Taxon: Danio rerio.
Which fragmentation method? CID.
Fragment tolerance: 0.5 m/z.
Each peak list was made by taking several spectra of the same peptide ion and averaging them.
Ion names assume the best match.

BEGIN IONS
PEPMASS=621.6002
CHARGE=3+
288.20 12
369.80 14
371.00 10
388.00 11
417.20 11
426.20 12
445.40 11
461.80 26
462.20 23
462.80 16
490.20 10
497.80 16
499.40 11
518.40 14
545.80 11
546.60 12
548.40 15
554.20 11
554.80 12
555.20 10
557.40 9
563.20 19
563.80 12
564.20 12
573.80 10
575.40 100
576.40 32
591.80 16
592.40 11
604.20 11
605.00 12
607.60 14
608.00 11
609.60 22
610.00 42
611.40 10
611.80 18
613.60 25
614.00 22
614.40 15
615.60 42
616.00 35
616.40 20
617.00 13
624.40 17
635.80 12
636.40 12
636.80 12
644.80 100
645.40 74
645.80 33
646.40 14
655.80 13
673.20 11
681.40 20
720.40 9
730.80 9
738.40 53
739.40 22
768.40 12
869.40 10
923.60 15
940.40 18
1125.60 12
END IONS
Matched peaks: 288.20 is y(2) +LR | 518.40 is y(4) +DD | 575.40 is y(5) +G | 738.40 is y(6) +Y | 923.60 is y(8) +GQ | 497.80 is y(9)(2+) +A | 548.40 is y(10)(2+) +T | 591.80 is y(11)(2+) +S | 655.80 is y(12)(2+) +Q | 681.40 is b(5) | 768.40 is b(6) +S | 869.40 is b(7) +T | 940.40 is b(8) +A | 499.40 is b(9)(2+) +G | 1125.60 is b(10) +Q | 644.80 is b(11)(2+) +Y | 730.80 is b(13)(2+) +GD | 720.40 is y(6)-H2O or y(13)-H2O(2+) | 615.60 is precursor-H2O(3+) | 576.40 is y(5) M+1 | 739.40 is y(6) M+1
Best match: FEEM[+15.9949]QSTAGQYGDDLR
Certainty: confident
Modified residues: oxidation on M4; Chemical formula: C77H115N21O31S; Matched intensity: 43%; Cleavages seen: 11 of 15